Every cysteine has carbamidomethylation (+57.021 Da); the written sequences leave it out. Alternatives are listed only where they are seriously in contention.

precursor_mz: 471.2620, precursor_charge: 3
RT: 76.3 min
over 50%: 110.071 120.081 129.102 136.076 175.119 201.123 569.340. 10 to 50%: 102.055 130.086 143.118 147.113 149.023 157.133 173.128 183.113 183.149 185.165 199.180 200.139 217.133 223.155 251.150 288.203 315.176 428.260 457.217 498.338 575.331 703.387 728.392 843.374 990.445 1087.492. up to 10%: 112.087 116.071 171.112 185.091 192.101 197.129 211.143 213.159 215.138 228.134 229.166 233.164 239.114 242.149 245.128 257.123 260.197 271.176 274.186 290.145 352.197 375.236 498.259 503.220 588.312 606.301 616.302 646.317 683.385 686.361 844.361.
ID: YTTHLLNPPSIR, probability 99%
PTMs: none
Calculated mass: 1410.7619 Da
Error: +1.6 ppm
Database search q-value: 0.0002
Observed mass: 1410.764 Da
Order not shown by the fragments: Y1-H4
Fragment matches:
110.071: immonium H
112.087: immonium R-NH3
136.076: immonium Y
175.119: y1
228.134: y4-NH3^2+
271.176: y2-NH3
288.203: y2
352.197: internal THL
375.236: y3
503.220: b4
569.340: y5
588.312: a5
616.302: b5
683.385: y6
Probably co-isolated: EVPPFSEEHWR, charge 3, m/z 471.56; its peaks: y3 498.259, y6 843.374, y7 990.445, y8 1087.492

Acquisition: Organism(s): Schistosoma mansoni. Recorded for this sample: material: male posterior third (back end); time: adult, 45 days after mouse infection; sex: male. Digest: trypsin.